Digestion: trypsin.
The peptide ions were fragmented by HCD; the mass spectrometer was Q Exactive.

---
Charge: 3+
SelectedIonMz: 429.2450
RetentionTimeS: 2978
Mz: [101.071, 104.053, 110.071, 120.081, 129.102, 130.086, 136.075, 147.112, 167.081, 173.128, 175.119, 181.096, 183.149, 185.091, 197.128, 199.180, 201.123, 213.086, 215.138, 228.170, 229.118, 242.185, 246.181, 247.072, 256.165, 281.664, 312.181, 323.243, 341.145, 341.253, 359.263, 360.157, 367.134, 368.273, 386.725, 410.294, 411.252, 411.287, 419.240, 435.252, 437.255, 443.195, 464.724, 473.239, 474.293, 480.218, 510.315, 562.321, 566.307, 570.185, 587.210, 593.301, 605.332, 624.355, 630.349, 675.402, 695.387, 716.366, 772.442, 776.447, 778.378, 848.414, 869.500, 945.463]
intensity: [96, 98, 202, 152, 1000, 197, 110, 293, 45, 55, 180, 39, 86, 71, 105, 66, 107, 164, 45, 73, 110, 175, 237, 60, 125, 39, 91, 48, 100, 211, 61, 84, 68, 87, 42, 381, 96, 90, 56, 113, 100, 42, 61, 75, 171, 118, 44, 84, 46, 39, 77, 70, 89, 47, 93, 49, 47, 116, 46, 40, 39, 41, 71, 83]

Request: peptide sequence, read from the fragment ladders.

For precursor m/z 429.2450 and charge 3+: neutral mass 1284.713 Da.

From a start of water plus a proton (19.018), the y ions read from the C-terminal end:
y1 147.112: +128.094 = K
y2 246.181: +99.069 = V
y3 359.263: +113.082 = L/I
y4 474.293: +115.030 = D
y5 605.332: +131.039 = M
y7 848.414: +243.082 = a gap (could be D + Q, or E + N, or G + W, in either order)
y8 945.463: +97.049 = P
From the last y ion up to MH+: 340.26 = an unread stretch

We read the b series from the N-terminus, starting from a proton (1.007):
b2 242.185: +241.178 = a gap (could be K + L/I, in either order)
b3 341.253: +99.068 = V

The steps fix [241.178]VP[243.082]MDLVK, where a mass stands for residues that they leave open. L = Leu or Ile.

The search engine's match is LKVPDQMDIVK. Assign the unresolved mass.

LK accounts for the 241.178 gap (calc. 241.179).
DQ accounts for the 243.082 gap (calc. 243.086).
The whole peptide comes to 1284.711 Da, against 1284.713 measured.

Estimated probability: 99%
Interpreted peaks:
mz,ion
101.071,imm(Q)
104.053,imm(M)
129.102,y1-H2O+
130.086,y1-NH3+
147.112,y1+
228.170,y2-H2O+
242.185,b2+
246.181,y2+
323.243,b3-H2O+
341.145,int. PDQ
341.253,b3+
359.263,y3+
360.157,int. MDI
464.724,y8-NH3++
473.239,y8++
474.293,y4+
587.210,int. PDQMD
605.332,y5+
716.366,y6-NH3+
848.414,y7+
945.463,y8+